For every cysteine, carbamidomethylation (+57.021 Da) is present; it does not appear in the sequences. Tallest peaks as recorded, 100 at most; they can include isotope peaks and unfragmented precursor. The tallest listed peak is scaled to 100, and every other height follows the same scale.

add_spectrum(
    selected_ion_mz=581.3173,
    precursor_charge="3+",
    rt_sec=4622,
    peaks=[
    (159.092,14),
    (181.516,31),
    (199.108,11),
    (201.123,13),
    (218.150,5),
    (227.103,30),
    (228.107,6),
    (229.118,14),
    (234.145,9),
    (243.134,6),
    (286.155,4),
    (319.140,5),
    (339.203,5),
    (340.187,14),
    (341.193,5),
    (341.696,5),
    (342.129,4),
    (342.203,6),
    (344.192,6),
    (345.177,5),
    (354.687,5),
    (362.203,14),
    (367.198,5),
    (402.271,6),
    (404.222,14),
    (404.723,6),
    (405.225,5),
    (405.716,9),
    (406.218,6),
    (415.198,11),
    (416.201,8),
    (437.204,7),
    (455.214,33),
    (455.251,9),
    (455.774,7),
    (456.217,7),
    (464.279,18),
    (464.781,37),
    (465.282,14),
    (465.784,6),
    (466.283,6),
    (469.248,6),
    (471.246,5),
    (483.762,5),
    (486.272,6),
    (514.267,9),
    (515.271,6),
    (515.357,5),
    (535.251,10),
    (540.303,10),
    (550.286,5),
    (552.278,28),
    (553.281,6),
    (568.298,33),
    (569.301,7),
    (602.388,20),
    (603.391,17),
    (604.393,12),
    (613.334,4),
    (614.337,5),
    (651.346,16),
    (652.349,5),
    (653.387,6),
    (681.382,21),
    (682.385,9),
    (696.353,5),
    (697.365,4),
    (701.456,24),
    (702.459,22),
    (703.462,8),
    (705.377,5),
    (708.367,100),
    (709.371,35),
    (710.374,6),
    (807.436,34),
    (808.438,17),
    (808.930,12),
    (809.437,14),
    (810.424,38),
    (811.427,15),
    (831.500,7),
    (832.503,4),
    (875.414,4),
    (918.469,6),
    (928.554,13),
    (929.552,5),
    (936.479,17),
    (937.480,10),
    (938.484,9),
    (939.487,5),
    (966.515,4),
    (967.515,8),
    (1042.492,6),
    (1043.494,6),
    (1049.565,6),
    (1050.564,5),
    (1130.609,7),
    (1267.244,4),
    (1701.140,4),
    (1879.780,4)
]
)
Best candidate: LDWVVSDPEVSLLAAK [almost certain, 99%]
Modified residues: none; Chemical formula: C80H128N18O25; Precursor error: +0.2 ppm; Matched intensity: 13%; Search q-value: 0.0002; Protein match: Uncharacterized protein (CHLRE_02g142126v5, A8JDK1); Taxon: Chlamydomonas reinhardtii; Neutral mass: 1740.930 Da; Order not fixed by the main ion series: L1-D2, S6-D7, P8-E9, L13-A14, A15-K16
Marked peaks:
701.456: y7
602.388: y6
464.279: y9++
229.118: b2
159.092: Imm-W
201.123: a2
415.198: b3
514.267: b4
486.272: a4
402.271: y4
515.271: b4 13C
515.357: y5
218.150: y2
613.334: b5

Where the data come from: The sample was sourced from Chlamydomonas reinhardtii. Sample conditions: strain: CC-4422 (dhc1b-3, mt+); genotype: dhc1b-3 temperature-sensitive dynein-2 heavy chain mutant; material: cilia; treatment: 34 °C for 10 hours, in situ DSSO cross-linking; medium: Tris-acetate-phosphate (TAP); extract: DSSO cross-linked peptides, size exclusion chromatography fraction; fraction: SEC C4. Proteolysis: trypsin. The instrument used was Orbitrap Eclipse.